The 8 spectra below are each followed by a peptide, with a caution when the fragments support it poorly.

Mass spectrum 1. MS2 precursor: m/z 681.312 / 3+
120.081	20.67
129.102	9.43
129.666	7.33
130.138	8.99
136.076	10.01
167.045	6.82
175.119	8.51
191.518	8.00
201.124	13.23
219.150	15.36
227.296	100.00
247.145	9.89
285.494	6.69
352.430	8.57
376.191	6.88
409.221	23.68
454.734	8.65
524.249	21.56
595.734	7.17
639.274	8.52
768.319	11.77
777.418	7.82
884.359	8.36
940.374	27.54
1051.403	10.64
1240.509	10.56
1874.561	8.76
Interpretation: VFEVSLADLQGDEDN(+0.98)AYR
How sure: high
Lower-ranked matches: none
Marked peaks: 175.119 y1 +R, 409.221 y3 +AY, 524.249 y4 +N(+0.98), 639.274 y5 +D, 768.319 y6 +E, 940.374 y8 +GD, 247.145 b2 +VF, 376.191 b3 +E, 1051.403 y9-NH3, 219.150 a2, 201.124 SL internal, 120.081 F immonium, 136.076 Y immonium

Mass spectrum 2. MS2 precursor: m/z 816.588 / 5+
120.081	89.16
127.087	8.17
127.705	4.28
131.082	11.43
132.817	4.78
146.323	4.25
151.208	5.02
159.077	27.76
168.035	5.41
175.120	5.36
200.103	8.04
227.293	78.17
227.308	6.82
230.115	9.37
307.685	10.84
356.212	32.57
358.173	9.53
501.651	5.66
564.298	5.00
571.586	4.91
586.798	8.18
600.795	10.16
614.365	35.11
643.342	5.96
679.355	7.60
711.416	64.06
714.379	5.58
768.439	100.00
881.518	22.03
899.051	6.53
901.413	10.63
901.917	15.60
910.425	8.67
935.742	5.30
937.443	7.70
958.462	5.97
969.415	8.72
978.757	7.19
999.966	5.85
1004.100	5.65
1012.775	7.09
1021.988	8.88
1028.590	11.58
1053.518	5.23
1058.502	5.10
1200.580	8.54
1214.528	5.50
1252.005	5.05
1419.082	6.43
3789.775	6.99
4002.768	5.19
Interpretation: TGAQAIHPGYGFLSESSDFAQLC(+45.99)EDSGLTFIGPPASAIR with a sodium ion in place of a proton (+21.982 Da) (unlocalised)
How sure: low
Lower-ranked matches: none
Marked peaks: 175.120 y1 +R, 614.365 y6, 307.685 y6²⁺, 711.416 y7 +P, 356.212 y7²⁺, 768.439 y8 +G, 881.518 y9 +I, 1028.590 y10 +F, 901.413 y17²⁺, 1021.988 y19²⁺ +QL, 159.077 b2 +TG, 230.115 b3 +A, 358.173 b4 +Q, 679.355 b7 +AIH, 1053.518 b11, 1200.580 b12 +F, 600.795 b12²⁺, 1419.082 b27²⁺, 131.082 a2, 200.103 AQ internal, 120.081 F immonium, 901.917 y17²⁺ 13C

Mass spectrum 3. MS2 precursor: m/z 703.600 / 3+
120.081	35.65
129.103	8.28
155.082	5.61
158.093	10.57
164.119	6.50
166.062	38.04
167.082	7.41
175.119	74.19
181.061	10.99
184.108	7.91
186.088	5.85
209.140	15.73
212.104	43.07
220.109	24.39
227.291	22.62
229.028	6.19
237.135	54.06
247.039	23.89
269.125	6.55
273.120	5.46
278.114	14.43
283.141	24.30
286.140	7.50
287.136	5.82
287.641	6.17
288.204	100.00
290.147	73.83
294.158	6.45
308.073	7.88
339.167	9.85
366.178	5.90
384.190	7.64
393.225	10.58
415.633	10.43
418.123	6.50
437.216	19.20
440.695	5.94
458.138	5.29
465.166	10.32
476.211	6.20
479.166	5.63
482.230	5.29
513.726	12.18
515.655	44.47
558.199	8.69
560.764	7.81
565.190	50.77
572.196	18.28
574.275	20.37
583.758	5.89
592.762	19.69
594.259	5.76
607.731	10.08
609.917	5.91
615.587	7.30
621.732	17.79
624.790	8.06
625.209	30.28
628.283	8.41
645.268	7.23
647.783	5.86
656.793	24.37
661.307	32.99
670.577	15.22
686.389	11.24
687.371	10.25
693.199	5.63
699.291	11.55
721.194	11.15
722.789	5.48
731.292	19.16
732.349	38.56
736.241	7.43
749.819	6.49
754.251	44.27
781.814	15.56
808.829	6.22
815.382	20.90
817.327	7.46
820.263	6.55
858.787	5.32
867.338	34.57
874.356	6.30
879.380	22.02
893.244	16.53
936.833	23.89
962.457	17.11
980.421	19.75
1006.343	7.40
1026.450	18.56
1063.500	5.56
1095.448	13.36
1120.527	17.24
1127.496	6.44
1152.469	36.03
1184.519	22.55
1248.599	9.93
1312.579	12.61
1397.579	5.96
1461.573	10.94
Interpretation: VHK(+27.99)EC(+45.99)C(+45.99)HGDLLEC(+45.99)ADDR
How sure: high
Lower-ranked matches: none
Marked peaks: 175.119 y1 +R, 290.147 y2 +D, 476.211 y4 +AD, 625.209 y5 +C(+45.99), 754.251 y6 +E, 867.338 y7 +L, 980.421 y8 +L, 1095.448 y9 +D, 1152.469 y10 +G, 645.268 y11²⁺ +H, 858.787 y14²⁺ +EC(+45.99)C(+45.99), 936.833 y15²⁺ +K(+27.99), 670.577 y16³⁺ +H, 237.135 b2 +VH, 393.225 b3 +K(+27.99), 820.263 b6 +EC(+45.99)C(+45.99), 479.166 b7²⁺ +H, 565.190 b9²⁺ +GD, 621.732 b10²⁺ +L, 158.093 y1-NH3, 273.120 y2-NH3, 736.241 y6-H2O, 209.140 a2, 286.140 GDL internal, 572.196 HK(+27.99)EC(+45.99) internal

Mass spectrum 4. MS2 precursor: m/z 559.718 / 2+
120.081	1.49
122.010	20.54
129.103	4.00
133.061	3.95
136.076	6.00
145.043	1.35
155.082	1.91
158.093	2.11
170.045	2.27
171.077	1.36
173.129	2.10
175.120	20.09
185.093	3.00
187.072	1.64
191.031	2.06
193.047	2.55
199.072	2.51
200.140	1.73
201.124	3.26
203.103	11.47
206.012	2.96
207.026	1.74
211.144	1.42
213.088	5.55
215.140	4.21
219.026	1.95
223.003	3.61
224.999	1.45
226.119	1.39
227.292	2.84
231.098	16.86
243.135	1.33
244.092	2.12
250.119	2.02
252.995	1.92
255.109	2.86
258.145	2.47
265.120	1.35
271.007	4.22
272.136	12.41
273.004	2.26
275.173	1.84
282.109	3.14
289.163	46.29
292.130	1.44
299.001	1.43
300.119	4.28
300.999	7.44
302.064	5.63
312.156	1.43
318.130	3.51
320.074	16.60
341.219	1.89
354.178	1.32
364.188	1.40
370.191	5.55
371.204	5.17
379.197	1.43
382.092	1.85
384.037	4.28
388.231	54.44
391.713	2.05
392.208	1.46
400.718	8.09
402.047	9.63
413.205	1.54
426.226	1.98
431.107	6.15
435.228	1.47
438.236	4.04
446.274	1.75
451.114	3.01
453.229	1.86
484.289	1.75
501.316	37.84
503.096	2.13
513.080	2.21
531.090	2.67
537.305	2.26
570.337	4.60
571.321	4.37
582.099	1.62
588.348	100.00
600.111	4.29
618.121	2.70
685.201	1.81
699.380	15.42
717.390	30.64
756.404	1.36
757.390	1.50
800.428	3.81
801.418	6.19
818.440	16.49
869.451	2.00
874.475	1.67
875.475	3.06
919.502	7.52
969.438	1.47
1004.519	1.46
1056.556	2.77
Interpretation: C(+45.99)C(+47.98)TESLVNR
How sure: high
Lower-ranked matches: none
Marked peaks: 175.120 y1 +R, 289.163 y2 +N, 388.231 y3 +V, 501.316 y4 +L, 588.348 y5 +S, 717.390 y6 +E, 818.440 y7 +T, 969.438 y8 +C(+47.98), 300.999 b2 +C(+45.99)C(+47.98), 402.047 b3 +T, 531.090 b4 +E, 618.121 b5 +S, 158.093 y1-NH3, 272.136 y2-NH3, 371.204 y3-NH3, 484.289 y4-NH3, 570.337 y5-H2O, 571.321 y5-NH3, 699.380 y6-H2O, 800.428 y7-H2O, 801.418 y7-NH3, 400.718 y7-H2O²⁺, 384.037 b3-H2O, 513.080 b4-H2O, 600.111 b5-H2O, 122.010 a1, 273.004 a2, 503.096 a4, 173.129 SL-CO internal, 201.124 SL internal, 203.103 TE-CO internal, 213.088 TE-H2O internal, 231.098 TE internal, 300.119 TES-H2O internal, 318.130 TES internal, 382.092 C(+47.98)TE internal

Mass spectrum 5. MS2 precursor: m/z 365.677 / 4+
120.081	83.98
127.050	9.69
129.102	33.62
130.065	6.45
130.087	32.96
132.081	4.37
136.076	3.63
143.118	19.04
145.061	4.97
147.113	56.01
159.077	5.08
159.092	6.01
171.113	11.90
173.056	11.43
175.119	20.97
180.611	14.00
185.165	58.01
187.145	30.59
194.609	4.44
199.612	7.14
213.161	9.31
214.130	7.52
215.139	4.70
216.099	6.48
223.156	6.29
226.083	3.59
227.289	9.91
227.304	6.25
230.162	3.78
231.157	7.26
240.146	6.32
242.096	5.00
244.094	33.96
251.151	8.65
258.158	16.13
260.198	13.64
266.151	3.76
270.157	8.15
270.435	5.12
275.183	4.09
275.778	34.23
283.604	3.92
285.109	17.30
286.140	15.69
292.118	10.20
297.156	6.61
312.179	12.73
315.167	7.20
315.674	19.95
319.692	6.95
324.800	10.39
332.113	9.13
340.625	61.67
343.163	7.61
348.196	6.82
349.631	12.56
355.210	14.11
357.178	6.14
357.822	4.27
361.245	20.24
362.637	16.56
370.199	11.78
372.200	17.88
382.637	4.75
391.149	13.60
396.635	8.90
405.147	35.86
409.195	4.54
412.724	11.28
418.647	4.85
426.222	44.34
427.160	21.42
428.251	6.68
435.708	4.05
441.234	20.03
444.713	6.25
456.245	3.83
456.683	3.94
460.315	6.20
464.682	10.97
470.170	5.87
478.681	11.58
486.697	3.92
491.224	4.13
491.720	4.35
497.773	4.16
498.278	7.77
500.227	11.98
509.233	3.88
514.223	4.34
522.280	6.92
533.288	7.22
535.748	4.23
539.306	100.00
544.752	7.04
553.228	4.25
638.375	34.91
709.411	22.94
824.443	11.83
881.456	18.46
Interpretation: RTNAENEFVTIK and a calcium ion in place of two protons (+37.947 Da), position not fixed by the fragments
How sure: high
Lower-ranked matches: none
Marked peaks: 147.113 y1 +K, 260.198 y2 +I, 361.245 y3 +T, 460.315 y4 +V, 444.713 y7²⁺ +NE(+37.95)F, 509.233 y8²⁺ +E, 544.752 y9²⁺ +A, 258.158 b2 +RT, 372.200 b3 +N, 427.160 b7²⁺, 129.102 y1-H2O, 130.087 y1-NH3, 435.708 y7-H2O²⁺, 500.227 y8-H2O²⁺, 535.748 y9-H2O²⁺, 240.146 b2-H2O, 418.647 b7-NH3²⁺, 230.162 a2, 348.196 FVT internal, 120.081 F immonium

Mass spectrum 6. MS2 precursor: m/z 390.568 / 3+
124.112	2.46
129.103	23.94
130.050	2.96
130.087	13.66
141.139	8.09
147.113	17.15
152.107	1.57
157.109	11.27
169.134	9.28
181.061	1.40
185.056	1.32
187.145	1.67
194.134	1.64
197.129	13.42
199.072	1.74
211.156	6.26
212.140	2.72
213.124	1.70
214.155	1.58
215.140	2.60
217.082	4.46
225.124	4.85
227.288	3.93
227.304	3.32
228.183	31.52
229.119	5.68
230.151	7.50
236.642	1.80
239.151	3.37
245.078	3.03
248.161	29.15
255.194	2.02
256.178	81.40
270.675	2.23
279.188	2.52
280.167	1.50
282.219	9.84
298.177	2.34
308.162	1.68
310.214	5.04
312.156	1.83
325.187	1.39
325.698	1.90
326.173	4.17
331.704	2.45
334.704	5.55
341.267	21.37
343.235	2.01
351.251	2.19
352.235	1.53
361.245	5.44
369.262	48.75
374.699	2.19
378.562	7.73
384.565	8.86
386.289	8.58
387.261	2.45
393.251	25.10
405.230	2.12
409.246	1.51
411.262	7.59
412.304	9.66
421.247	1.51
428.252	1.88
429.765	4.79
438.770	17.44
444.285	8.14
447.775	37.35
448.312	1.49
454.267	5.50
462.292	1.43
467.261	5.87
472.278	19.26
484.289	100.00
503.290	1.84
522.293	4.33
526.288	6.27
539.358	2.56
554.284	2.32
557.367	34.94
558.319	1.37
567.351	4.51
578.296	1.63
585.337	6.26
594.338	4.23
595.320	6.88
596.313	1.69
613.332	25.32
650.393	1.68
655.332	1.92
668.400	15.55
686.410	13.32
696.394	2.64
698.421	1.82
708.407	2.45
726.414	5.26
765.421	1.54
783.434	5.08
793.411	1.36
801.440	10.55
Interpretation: RVLDELT(-18.01)LTK
How sure: high
Lower-ranked matches: none
Marked peaks: 147.113 y1 +K, 248.161 y2 +T, 361.245 y3 +L, 444.285 y4 +T(-18.01), 557.367 y5 +L, 279.188 y5²⁺, 686.410 y6 +E, 801.440 y7 +D, 256.178 b2 +RV, 369.262 b3 +L, 484.289 b4 +D, 613.332 b5 +E, 726.414 b6 +L, 405.230 b7²⁺ +T(-18.01), 129.103 y1-H2O, 130.087 y1-NH3, 230.151 y2-H2O, 343.235 y3-H2O, 539.358 y5-H2O, 270.675 y5-NH3²⁺, 668.400 y6-H2O, 334.704 y6-H2O²⁺, 783.434 y7-H2O, 239.151 b2-NH3, 351.251 b3-H2O, 352.235 b3-NH3, 467.261 b4-NH3, 595.320 b5-H2O, 708.407 b6-H2O, 503.290 b9-H2O²⁺, 228.183 a2, 341.267 a3, 585.337 a5, 698.421 a6, 384.565 precursor-H2O³⁺, 169.134 LT(-18.01)-CO internal, 187.145 LT-CO internal, 197.129 LT(-18.01) internal, 215.140 LT internal, 217.082 DE-CO internal, 229.119 LD internal, 245.078 DE internal, 280.167 T(-18.01)LT-H2O internal, 298.177 T(-18.01)LT internal, 308.162 ELT(-18.01)-H2O internal, 310.214 LT(-18.01)L internal, 326.173 ELT(-18.01) internal, 411.262 LT(-18.01)LT internal

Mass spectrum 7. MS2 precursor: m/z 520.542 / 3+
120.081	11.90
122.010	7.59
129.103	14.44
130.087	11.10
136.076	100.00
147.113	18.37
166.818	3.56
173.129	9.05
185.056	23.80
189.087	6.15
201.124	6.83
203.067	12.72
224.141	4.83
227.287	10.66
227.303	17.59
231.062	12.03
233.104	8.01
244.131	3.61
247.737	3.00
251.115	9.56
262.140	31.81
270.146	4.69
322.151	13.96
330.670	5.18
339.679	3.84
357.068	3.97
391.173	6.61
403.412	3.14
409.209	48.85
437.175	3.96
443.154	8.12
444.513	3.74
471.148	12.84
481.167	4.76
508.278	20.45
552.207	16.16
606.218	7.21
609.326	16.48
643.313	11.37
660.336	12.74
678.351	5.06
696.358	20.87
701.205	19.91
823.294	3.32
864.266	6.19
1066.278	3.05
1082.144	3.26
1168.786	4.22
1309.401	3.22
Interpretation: DDPH(+15.99)AC(+45.99)YSTVFDK
How sure: moderate
Lower-ranked matches: DDP(+15.99)HAC(+45.99)YSTVFDK [very low]
Positional isomers that this scan does not fully resolve.
Marked peaks for the first candidate: 147.113 y1 +K, 262.140 y2 +D, 409.209 y3 +F, 508.278 y4 +V, 609.326 y5 +T, 696.358 y6 +S, 231.062 b2 +DD, 481.167 b4 +PH(+15.99), 552.207 b5 +A, 701.205 b6 +C(+45.99), 864.266 b7 +Y, 129.103 y1-H2O, 130.087 y1-NH3, 244.131 y2-H2O, 678.351 y6-H2O, 339.679 y6-H2O²⁺, 203.067 a2, 173.129 TV-CO internal, 189.087 ST internal, 201.124 TV internal, 251.115 PH(+15.99) internal, 322.151 PH(+15.99)A internal, 437.175 DPH(+15.99)A internal, 471.148 PH(+15.99)AC(+45.99) internal, 120.081 F immonium, 136.076 Y immonium

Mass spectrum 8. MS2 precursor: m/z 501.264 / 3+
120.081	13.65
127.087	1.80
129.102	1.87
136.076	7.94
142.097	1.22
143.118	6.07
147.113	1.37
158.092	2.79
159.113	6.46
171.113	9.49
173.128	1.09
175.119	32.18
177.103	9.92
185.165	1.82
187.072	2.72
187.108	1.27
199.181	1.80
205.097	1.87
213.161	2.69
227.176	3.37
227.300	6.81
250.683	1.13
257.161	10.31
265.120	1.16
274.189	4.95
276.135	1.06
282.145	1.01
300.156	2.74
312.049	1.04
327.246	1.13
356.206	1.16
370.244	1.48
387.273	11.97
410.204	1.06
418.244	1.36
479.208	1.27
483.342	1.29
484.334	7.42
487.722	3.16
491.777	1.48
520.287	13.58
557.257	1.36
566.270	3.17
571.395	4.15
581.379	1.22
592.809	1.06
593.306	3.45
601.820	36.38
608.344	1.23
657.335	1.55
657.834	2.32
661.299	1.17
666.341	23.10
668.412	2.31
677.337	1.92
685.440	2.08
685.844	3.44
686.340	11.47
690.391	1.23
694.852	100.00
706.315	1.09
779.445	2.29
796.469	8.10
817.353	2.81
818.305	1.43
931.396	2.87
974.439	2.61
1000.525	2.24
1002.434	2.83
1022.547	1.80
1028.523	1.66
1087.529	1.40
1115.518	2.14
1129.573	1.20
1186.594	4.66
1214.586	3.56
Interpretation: none found

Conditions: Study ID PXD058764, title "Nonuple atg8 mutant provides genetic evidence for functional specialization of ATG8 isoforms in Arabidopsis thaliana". Origin (species): Arabidopsis thaliana. Sample details: strain: Col-0; material: seedlings, 7-day-old; extract: streptavidin pull-down of biotinylated proteins, on-bead trypsin digest. Digest: trypsin. Tandem mass spectra were obtained on Orbitrap Exploris 480 by means of HCD fragmentation.